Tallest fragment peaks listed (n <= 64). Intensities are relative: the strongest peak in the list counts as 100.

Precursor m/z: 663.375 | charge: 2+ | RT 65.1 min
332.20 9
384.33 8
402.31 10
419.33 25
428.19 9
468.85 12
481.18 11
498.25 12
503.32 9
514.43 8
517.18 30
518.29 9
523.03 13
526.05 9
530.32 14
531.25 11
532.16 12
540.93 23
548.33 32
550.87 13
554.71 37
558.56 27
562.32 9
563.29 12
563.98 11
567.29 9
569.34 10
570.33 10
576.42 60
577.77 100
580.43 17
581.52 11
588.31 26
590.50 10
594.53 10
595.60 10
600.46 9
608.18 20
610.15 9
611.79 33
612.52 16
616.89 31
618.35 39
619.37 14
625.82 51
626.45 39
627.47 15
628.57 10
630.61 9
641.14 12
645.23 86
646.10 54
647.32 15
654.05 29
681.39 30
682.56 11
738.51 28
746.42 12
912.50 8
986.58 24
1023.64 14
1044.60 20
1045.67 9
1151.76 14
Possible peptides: {"APIAKVTGPSTGAVG": "firm"}
PTMs: none
Formula: C58H100N16O19
Bond coverage: 8 of 14
Neutral mass: 1324.735 Da
Peptide ends: one end was not made by the enzyme
Ion assignments: 481.18 b5; 523.03 y12^2; 562.32 b6-H2O; 563.29 b6-NH3; 576.42 b13^2; 580.43 b6; 588.31 y7; 625.82 b14^2; 645.23 y8; 681.39 b7; 682.56 b7 iso1; 738.51 b8; 746.42 y9; 1023.64 b11; 1044.60 y12; 1045.67 y12 iso1; 1151.76 b13

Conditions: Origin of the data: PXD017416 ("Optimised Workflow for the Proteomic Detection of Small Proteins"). Recorded for this sample: organism: Bacillus subtilis; strain: 168 trp+; material: cells; extract: Arg-C digest; method: LTQ Orbitrap Elite, CID. Fragmentation used: CID. Fragments were measured at unit resolution, so match them within 0.5 m/z.